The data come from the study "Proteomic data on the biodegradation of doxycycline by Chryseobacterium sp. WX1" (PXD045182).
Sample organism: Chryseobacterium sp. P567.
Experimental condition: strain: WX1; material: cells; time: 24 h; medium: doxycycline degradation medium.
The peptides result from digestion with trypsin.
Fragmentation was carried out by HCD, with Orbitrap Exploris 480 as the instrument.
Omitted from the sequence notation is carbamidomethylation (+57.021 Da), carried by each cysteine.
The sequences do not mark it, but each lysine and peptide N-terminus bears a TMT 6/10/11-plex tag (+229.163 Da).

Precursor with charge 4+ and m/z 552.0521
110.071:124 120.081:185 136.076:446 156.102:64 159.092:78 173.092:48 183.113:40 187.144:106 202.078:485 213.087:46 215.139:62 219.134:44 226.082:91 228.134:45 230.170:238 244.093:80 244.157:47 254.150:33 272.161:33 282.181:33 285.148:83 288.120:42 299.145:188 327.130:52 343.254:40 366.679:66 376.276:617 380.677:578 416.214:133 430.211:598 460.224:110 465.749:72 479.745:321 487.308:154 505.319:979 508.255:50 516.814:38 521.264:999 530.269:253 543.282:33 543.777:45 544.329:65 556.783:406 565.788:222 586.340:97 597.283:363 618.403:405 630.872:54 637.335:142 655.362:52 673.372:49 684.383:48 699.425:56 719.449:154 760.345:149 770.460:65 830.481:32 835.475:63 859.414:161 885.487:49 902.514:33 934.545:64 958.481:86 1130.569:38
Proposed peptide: DN[Deamidated]HYVVTAINETLEK (0.98)
Elemental formula: C92[13C]8H159N21[15N]2O32
Precursor error: +2.8 ppm
Intensity explained: 77%
Bonds covered: 11 of 14
From protein: Riboflavin synthase (EU348_01790, A0A411DHX6)
Precursor neutral mass: 2204.179 Da
Peaks accounted for:
110.071 124 imm. H
120.081 185 unassigned
136.076 446 imm. Y
156.102 64 unassigned
159.092 78 unassigned
173.092 48 internal-TA
183.113 40 unassigned
187.144 106 internal-TL-CO
202.078 485 unassigned
213.087 46 unassigned
215.139 62 internal-TL
219.134 44 unassigned
226.082 91 internal-NE-H2O
228.134 45 internal-IN
230.170 238 whole tag
244.093 80 internal-NE
244.157 47 y2-H2O++
254.150 33 internal-VTA-H2O
272.161 33 internal-VTA
282.181 33 unassigned
285.148 83 unassigned
288.120 42 unassigned
299.145 188 b3++
327.130 52 unassigned
343.254 40 unassigned
366.679 66 unassigned
376.276 617 y1
380.677 578 b4++
416.214 133 unassigned
430.211 598 b5++
460.224 110 b2
465.749 72 unassigned
479.745 321 b6++
487.308 154 y2-H2O
505.319 979 y2
508.255 50 unassigned
516.814 38 unassigned
521.264 999 b7-H2O++
530.269 253 b7++
543.282 33 unassigned
543.777 45 unassigned
544.329 65 unassigned
556.783 406 b8-H2O++
565.788 222 b8++
586.340 97 unassigned
597.283 363 b3
618.403 405 y3
630.872 54 unassigned
637.335 142 unassigned
655.362 52 unassigned
673.372 49 unassigned
684.383 48 unassigned
699.425 56 unassigned
719.449 154 y4
760.345 149 b4
770.460 65 unassigned
830.481 32 y5-H2O
835.475 63 unassigned
859.414 161 b5
885.487 49 unassigned
902.514 33 unassigned
934.545 64 unassigned
958.481 86 b6
1130.569 38 b8